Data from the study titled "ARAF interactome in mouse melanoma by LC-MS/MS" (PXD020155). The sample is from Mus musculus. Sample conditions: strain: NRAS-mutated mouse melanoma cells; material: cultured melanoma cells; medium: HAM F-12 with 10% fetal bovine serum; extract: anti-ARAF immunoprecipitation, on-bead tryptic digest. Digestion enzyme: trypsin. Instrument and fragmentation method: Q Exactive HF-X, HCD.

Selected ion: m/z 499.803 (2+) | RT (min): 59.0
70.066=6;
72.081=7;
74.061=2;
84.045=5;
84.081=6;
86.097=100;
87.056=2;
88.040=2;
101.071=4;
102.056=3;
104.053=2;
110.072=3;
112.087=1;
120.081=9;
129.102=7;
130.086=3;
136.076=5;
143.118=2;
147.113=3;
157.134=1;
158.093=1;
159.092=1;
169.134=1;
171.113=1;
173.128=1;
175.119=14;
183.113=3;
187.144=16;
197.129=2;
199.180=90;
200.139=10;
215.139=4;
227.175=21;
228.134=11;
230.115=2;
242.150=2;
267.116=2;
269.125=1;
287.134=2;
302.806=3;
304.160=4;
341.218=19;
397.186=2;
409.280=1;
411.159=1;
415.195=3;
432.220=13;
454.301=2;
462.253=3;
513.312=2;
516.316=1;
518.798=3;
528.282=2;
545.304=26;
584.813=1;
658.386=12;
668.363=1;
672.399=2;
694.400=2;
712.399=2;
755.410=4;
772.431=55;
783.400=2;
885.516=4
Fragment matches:
immonium L/I 86.097
a2 199.180
y6 772.431
y4 545.304
b2 227.175
b3 341.218
y1 175.119
y3 432.220
y5 658.386
int(IN) 228.134
int(IN-CO) 200.139
immonium E-H2O 84.045
y2 304.160
y7 885.516
y6-NH3 755.410
immonium Q 101.071
y3-NH3 415.195
immonium E 102.056
y4-NH3 528.282
immonium N 87.056
int(LQ) 242.150
b4 454.301
y2-NH3 287.134
y1-NH3 158.093
immonium R-NH3 112.087
Peptide call: LINLLQER (prob. 0.99)
Modified residues: none
Chemical formula: C44H79N13O13
Backbone bonds with an ion: 7 of 7
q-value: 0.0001
Species: Mus musculus